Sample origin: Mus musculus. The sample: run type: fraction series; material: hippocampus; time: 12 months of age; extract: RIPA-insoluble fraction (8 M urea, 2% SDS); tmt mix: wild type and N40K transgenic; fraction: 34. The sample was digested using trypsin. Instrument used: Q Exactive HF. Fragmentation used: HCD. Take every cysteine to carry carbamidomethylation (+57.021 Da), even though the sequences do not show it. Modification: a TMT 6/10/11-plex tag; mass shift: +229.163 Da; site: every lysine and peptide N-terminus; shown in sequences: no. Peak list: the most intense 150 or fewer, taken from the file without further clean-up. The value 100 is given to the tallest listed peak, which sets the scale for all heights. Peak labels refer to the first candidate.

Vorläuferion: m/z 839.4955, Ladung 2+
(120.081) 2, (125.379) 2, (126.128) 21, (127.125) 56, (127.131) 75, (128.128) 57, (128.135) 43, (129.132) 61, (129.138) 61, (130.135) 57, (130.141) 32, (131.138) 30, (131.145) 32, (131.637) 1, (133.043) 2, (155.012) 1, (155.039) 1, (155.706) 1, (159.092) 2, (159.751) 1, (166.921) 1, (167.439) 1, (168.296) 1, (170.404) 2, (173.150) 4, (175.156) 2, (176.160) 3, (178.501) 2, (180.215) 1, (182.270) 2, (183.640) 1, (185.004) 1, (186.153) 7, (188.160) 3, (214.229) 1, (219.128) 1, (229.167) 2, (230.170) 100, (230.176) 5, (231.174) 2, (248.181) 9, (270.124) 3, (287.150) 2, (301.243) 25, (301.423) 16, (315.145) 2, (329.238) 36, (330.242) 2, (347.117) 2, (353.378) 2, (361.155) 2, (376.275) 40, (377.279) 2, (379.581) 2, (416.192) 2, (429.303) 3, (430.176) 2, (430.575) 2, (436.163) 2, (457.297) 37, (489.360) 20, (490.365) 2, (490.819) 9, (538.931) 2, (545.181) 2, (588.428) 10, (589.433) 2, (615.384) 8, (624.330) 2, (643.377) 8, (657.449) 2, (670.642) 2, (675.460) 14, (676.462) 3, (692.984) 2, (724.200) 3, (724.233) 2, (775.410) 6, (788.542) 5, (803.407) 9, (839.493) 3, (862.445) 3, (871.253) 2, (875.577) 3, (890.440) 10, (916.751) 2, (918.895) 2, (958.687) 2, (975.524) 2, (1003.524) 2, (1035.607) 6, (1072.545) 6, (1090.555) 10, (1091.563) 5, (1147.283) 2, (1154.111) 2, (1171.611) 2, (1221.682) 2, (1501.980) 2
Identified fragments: 376.275 [y1 +K]; 489.360 [y2 +I]; 588.428 [y3 +V]; 675.460 [y4 +S]; 788.542 [y5 +L]; 875.577 [y6 +S]; 1035.607 [y7 +C]; 1221.682 [y8 +W]; 329.238 [b1 +V]; 457.297 [b2 +Q]; 643.377 [b3 +W]; 803.407 [b4 +C]; 890.440 [b5 +S]; 1003.524 [b6 +L]; 1090.555 [b7 +S]; 657.449 [y4-H2O]; 1072.545 [b7-H2O]; 1171.611 [b8-H2O]; 301.243 [a1]; 429.303 [a2]; 615.384 [a3]; 775.410 [a4]; 862.445 [a5]; 975.524 [a6]; 839.493 [parent++]; 287.150 [int(QW-CO)]; 315.145 [int(QW)]; 347.117 [int(WC)]; 361.155 [int(CSL)]; 133.043 [immonium C(cam)]; 159.092 [immonium W]; 230.170 [whole tag]; 126.128 [reporter]; 127.125 [reporter]; 127.131 [reporter]; 128.128 [reporter]; 128.135 [reporter]; 129.132 [reporter]; 129.138 [reporter]; 130.135 [reporter]; 130.141 [reporter]; 131.138 [reporter]; 131.145 [reporter]; 231.174 [whole tag isotope]; 330.242 [b1 isotope]; 377.279 [y1 isotope]; 490.365 [y2 isotope]; 589.433 [y3 isotope]; 676.462 [y4 isotope]; 1091.563 [b7 isotope]
ID: VQWCSLSVIK
Probability: 0.99
Modified residues: only the fixed ones
Calculated mass: 1676.9689 Da
Error: +4.5 ppm
Explained intensity: 88%
Protein: Unconventional myosin-VI (Myo6, Q64331)
Location: 796-805
Order not fixed by the main ion series: none